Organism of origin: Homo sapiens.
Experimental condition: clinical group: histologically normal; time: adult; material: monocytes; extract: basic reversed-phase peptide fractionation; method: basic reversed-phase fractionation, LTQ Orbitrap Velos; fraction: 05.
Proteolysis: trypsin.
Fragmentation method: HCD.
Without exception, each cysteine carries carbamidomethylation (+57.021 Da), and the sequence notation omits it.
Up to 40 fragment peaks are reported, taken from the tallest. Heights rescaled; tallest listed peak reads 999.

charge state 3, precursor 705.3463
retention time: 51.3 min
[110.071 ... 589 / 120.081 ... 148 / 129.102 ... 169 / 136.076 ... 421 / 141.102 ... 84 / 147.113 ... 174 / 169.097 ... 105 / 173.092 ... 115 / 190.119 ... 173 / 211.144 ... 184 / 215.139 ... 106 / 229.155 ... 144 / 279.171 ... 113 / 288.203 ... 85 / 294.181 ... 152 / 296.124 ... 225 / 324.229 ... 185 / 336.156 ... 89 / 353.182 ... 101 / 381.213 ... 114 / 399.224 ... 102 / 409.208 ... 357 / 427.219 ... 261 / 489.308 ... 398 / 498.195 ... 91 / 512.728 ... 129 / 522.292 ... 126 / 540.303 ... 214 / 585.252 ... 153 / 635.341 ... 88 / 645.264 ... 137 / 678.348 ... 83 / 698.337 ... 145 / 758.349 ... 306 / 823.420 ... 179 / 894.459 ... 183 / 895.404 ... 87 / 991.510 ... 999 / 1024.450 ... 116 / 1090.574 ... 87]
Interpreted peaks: 110.071 is immonium H; 120.081 is immonium F; 129.102 is y1-H2O; 141.102 is int. PA-CO; 147.113 is y1; 169.097 is int. PA; 294.181 is y2; 498.195 is b4; 512.728 is b8²⁺; 585.252 is int. PAASEE; 645.264 is b5; 758.349 is b6; 823.420 is y7; 894.459 is y8; 895.404 is b7; 991.510 is y9; 1024.450 is b8; 1090.574 is y10
Putative peptide: (carb)-STHEFLHEVPAASEEIFK
Confidence in the match: very high, 99%
Also possible: none found
Modified residues: carbamylation on the N-terminus; Molecular formula: C95H140N24O31; Monoisotopic mass: 2113.0116 Da; Precursor error: +2.6 ppm; Share of listed intensity explained: 50%; Organism: Homo sapiens; Observed mass: 2113.017 Da